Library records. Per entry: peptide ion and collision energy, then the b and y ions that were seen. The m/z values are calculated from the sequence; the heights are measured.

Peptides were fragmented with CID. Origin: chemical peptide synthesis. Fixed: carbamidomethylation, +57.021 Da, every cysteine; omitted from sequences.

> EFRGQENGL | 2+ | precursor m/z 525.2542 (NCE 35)
189.123 <11> [y2], 245.624 <7> [b4++], 277.118 <2> [b2], 303.166 <9> [y3], 374.175 <1> [b6++], 431.196 <10> [b7++],
432.209 <6> [y4], 433.219 <15> [b3], 459.707 <100> [b8++], 460.733 <41> [y8++], 490.241 <7> [b4], 617.289 <7> [y6],
618.299 <16> [b5], 747.342 <16> [b6], 773.390 <7> [y7], 861.385 <12> [b7], 918.406 <5> [b8], 920.458 <7> [y8]

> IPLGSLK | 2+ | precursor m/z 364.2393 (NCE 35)
147.113 <2> [y1], 211.144 <8> [b2], 259.171 <2> [y5++], 307.697 <100> [y6++], 324.228 <2> [b3], 347.229 <3> [y3],
404.250 <7> [y4], 468.282 <4> [b5], 517.334 <26> [y5], 581.366 <2> [b6], 614.387 <49> [y6]

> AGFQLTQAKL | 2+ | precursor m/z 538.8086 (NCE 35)
260.197 <33> [y2], 276.134 <31> [b3], 280.674 <4> [y5++], 331.234 <30> [y3], 401.245 <9> [y7++], 404.193 <34> [b4],
459.293 <35> [y4], 473.261 <60> [b9++], 474.779 <77> [y8++], 503.290 <13> [y9++], 517.277 <100> [b5], 560.340 <94> [y5],
618.325 <42> [b6], 673.424 <65> [y6], 746.383 <30> [b7], 801.483 <43> [y7], 817.420 <88> [b8], 945.515 <22> [b9],
948.551 <4> [y8], 1005.573 <2> [y9]

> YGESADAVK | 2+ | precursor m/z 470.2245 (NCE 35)
147.113 <8> [y1], 221.092 <60> [b2], 246.181 <5> [y2], 317.218 <18> [y3], 350.135 <38> [b3], 360.182 <2> [y7++],
388.693 <1> [y8++], 432.245 <15> [y4], 437.167 <12> [b4], 503.282 <30> [y5], 508.204 <4> [b5], 590.314 <100> [y6],
623.231 <7> [b6], 694.268 <2> [b7], 719.357 <78> [y7], 776.378 <72> [y8], 793.336 <9> [b8]

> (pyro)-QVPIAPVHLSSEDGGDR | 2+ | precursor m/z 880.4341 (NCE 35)
308.160 <10> [b3], 404.189 <38> [y4], 421.245 <27> [b4], 492.282 <17> [b5], 519.216 <17> [y5], 536.736 <17> [y10++],
586.271 <4> [y11++], 589.334 <3> [b6], 621.330 <2> [b12++], 634.797 <55> [y12++], 648.258 <5> [y6], 670.315 <64> [y13++],
688.403 <3> [b7], 726.857 <3> [y14++], 735.290 <16> [y7], 735.865 <6> [b15++], 775.384 <91> [y15++], 822.322 <72> [y8],
825.462 <26> [b8], 935.406 <37> [y9], 938.546 <21> [b9], 1025.578 <7> [b10], 1072.465 <45> [y10], 1171.534 <7> [y11],
1241.652 <5> [b12], 1268.587 <100> [y12], 1339.624 <14> [y13], 1356.679 <24> [b13], 1452.708 <1> [y14], 1549.760 <1> [y15],
1585.749 <7> [b16]